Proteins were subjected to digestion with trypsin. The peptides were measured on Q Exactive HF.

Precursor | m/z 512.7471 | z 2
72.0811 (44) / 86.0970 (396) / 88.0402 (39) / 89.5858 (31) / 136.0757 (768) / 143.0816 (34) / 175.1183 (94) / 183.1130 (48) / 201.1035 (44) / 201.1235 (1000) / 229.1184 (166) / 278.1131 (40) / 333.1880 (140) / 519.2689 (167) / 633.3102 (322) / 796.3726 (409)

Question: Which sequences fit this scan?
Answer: {"DLYNWGTR": "secure"}

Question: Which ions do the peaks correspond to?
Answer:
175.12	y1
333.19	y3
519.27	y4
633.31	y5
796.37	y6
229.12	b2
88.04	a1
201.12	a2
278.11	internal YN
86.10	Imm-L/I
136.08	Imm-Y

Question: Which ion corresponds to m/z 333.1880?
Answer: Ion: y3. m/z: 333.1880. Corresponds to the last 3 residues (GTR), charge 1+.

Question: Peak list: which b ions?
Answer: b2.